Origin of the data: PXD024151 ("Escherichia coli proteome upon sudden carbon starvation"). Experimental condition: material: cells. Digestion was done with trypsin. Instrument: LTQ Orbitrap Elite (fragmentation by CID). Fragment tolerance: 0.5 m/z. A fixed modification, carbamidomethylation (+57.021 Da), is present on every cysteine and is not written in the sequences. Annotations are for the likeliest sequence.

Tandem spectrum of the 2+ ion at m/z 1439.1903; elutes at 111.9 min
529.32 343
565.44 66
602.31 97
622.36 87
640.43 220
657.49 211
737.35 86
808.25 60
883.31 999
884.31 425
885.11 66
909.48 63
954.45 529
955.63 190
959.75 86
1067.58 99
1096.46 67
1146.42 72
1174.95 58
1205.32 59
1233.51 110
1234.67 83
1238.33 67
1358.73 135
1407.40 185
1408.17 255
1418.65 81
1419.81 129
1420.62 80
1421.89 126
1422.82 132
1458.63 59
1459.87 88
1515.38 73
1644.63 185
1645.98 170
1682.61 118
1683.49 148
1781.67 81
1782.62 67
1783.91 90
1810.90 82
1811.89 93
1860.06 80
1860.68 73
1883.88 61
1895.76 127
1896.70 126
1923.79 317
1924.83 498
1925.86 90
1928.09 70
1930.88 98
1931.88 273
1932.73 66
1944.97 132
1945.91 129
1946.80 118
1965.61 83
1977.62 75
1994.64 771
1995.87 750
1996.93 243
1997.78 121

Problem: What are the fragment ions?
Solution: 529.32 is y5 | 602.31 is b6 | 640.43 is y6-NH3 | 657.49 is y6 | 883.31 is y8 | 884.31 is y8 13C | 954.45 is y9 | 955.63 is y9 13C | 1067.58 is y10 | 1096.46 is b10 | 1174.95 is b21++ | 1205.32 is a11 | 1233.51 is b11 | 1234.67 is b11 13C | 1238.33 is y22++ | 1358.73 is y12 | 1418.65 is b13 | 1459.87 is y13 | 1644.63 is y15 | 1682.61 is b15 | 1683.49 is b15 13C | 1781.67 is y16 | 1782.62 is y16 13C | 1810.90 is b16 | 1811.89 is b16 13C | 1923.79 is b17 | 1944.97 is y17 | 1945.91 is y17 13C | 1994.64 is b18

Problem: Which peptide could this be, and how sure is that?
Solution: (pyro)-QAYGQALAM(ox)YHGQTYQIAPEQPLGDK, probability 0.99